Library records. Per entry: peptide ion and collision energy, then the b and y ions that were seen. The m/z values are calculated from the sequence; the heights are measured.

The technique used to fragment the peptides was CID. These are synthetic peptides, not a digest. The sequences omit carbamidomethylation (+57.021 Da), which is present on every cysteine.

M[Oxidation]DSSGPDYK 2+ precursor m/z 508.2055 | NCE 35
[261.632, 19%] (y4++)
[263.070, 69%] (b2)
[310.176, 100%] (y2)
[350.102, 25%] (b3)
[377.174, 25%] (y7++)
[425.203, 19%] (y3)
[434.688, 6%] (y8++)
[437.134, 25%] (b4)
[494.155, 44%] (b5)
[522.256, 25%] (y4)
[579.277, 56%] (y5)
[591.208, 6%] (b6)
[666.309, 75%] (y6)
[706.235, 75%] (b7)
[753.341, 100%] (y7)
[868.368, 19%] (y8)
[869.298, 19%] (b8)

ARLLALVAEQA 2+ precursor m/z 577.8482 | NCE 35
[218.114, 14%] (y2)
[341.230, 1%] (b3)
[347.156, 5%] (y3)
[369.255, 3%] (b7++)
[404.774, 6%] (b8++)
[418.193, 35%] (y4)
[454.314, 8%] (b4)
[469.295, 29%] (b9++)
[517.262, 22%] (y5)
[525.351, 12%] (b5)
[533.324, 48%] (b10++)
[542.330, 3%] (y10++)
[630.346, 7%] (y6)
[638.435, 36%] (b6)
[701.383, 5%] (y7)
[737.503, 100%] (b7)
[808.540, 32%] (b8)
[927.551, 1%] (y9)
[937.583, 33%] (b9)

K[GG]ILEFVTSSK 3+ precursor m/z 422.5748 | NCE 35
[147.113, 12%] (y1)
[161.092, 1%] (y3++)
[211.616, 25%] (y4++)
[234.145, 59%] (y2)
[235.160, 15%] (b3++)
[261.150, 74%] (y5++)
[299.682, 35%] (b4++)
[321.177, 52%] (y3)
[334.684, 62%] (y6++)
[356.229, 36%] (b2)
[373.216, 66%] (b5++)
[399.206, 24%] (y7++)
[422.225, 1%] (y4)
[455.748, 23%] (y8++)
[469.313, 25%] (b3)
[473.274, 34%] (b7++)
[512.290, 2%] (y9++)
[516.790, 6%] (b8++)
[521.293, 75%] (y5)
[560.306, 2%] (b9++)
[598.356, 79%] (b4)
[668.361, 32%] (y6)
[745.424, 100%] (b5)
[797.404, 11%] (y7)
[844.493, 13%] (b6)

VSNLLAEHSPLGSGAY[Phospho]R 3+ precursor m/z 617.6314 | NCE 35
[187.108, 2%] (b2)
[245.096, 1%] (y3++)
[273.607, 1%] (y4++)
[301.151, 8%] (b3)
[317.123, 7%] (y5++)
[345.634, 8%] (y6++)
[402.176, 1%] (y7++)
[414.235, 15%] (b4)
[418.149, 7%] (y2)
[432.732, 2%] (b8++)
[450.702, 15%] (y8++)
[476.248, 2%] (b9++)
[489.186, 12%] (y3)
[494.218, 9%] (y9++)
[524.775, 13%] (b10++)
[527.319, 19%] (b5)
[546.207, 41%] (y4)
[562.748, 12%] (y10++)
[581.317, 55%] (b11++)
[598.356, 15%] (b6)
[609.828, 10%] (b12++)
[627.269, 7%] (y11++)
[633.239, 34%] (y5)
[653.344, 38%] (b13++)
[662.788, 53%] (y12++)
[681.854, 12%] (b14++)
[690.261, 57%] (y6)
[717.373, 6%] (b15++)
[719.330, 100%] (y13++)
[727.398, 3%] (b7)
[775.872, 13%] (y14++)
[803.345, 12%] (y7)
[832.893, 62%] (y15++)
[838.888, 2%] (b16++)
[864.457, 4%] (b8)
[876.409, 32%] (y16++)
[900.398, 6%] (y8)
[951.489, 8%] (b9)
[987.430, 3%] (y9)
[1048.542, 1%] (b10)
[1161.626, 7%] (b11)
[1218.648, 3%] (b12)

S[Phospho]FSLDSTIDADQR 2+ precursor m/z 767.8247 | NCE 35
[303.178, 23%] (y2)
[315.074, 12%] (b2)
[402.106, 14%] (b3)
[409.704, 1%] (y7++)
[418.204, 19%] (y3)
[453.220, 1%] (y8++)
[489.242, 20%] (y4)
[510.733, 3%] (y9++)
[515.190, 6%] (b4)
[567.275, 12%] (y10++)
[604.269, 100%] (y5)
[610.791, 12%] (y11++)
[630.217, 15%] (b5)
[684.326, 8%] (y12++)
[717.353, 46%] (y6)
[818.297, 31%] (b7)
[905.432, 40%] (y8)
[931.381, 5%] (b8)
[1020.459, 53%] (y9)
[1046.408, 9%] (b9)
[1117.445, 3%] (b10)
[1133.543, 19%] (y10)
[1220.575, 9%] (y11)
[1232.472, 10%] (b11)
[1360.530, 10%] (b12)